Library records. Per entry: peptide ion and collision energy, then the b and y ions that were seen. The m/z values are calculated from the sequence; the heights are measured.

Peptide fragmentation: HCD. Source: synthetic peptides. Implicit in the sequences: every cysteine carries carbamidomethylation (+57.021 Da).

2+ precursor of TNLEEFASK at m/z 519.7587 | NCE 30
147.113, 1899 y1
216.098, 9502 b2
234.145, 2600 y2
305.182, 1899 y3
329.182, 1200 b3
412.213, 400 y7 2+
452.250, 2400 y4
581.293, 7002 y5
710.336, 8398 y6
823.420, 10000 y7
937.463, 1400 y8

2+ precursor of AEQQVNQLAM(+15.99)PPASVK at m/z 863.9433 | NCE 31
147.113, 300 y1
201.087, 800 b2
246.181, 300 y2
329.146, 1300 b3
333.213, 700 y3
404.250, 100 y4
457.204, 1500 b4
501.303, 700 y5
529.289, 100 y10 2+
556.273, 1000 b5
598.356, 10000 y6
670.315, 300 b6
745.391, 1500 y7
798.374, 500 b7
816.428, 2400 y8
911.458, 400 b8
929.512, 1500 y9
982.495, 400 b9
1057.571, 500 y10
1129.531, 300 b10
1171.614, 2600 y11
1270.682, 1000 y12
1398.741, 300 y13

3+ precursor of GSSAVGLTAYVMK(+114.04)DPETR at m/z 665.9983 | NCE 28
145.061, 1000 b2
175.119, 800 y1
232.093, 400 b3
276.167, 1500 y2
303.130, 3201 b4
402.198, 1500 b5
430.217, 1000 y6 2+
495.737, 2000 y7 2+
502.262, 9800 y4
545.271, 1200 y8 2+
617.289, 4800 y5
626.803, 1899 y9 2+
662.322, 1400 y10 2+
712.846, 2900 y11 2+
769.388, 1400 y12 2+
797.898, 7500 y13 2+
847.433, 3999 y14 2+
859.427, 5498 y6
882.951, 1000 y15 2+
926.467, 600 y16 2+
990.467, 10000 y7
1089.536, 6299 y8
1252.599, 3799 y9
1323.636, 1500 y10
1424.684, 700 y11

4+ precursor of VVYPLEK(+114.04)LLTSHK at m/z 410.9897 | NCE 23
147.113, 300 y1
199.144, 2900 b2
236.629, 300 y4 2+
284.172, 400 y2
293.171, 400 y5 2+
349.713, 400 y6 2+
357.205, 100 y8 3+
362.207, 1100 b3
371.204, 800 y3
427.250, 3999 y10 3+
459.260, 1600 b4
470.782, 1600 y7 2+
472.251, 3201 y4
481.605, 10000 y11 3+
514.628, 600 y12 3+
528.808, 200 b8 2+
535.304, 3301 y8 2+
572.344, 400 b5
585.336, 1400 y5
591.846, 1300 y9 2+
640.372, 8198 y10 2+
698.420, 400 y6
721.904, 300 y11 2+
943.525, 100 b7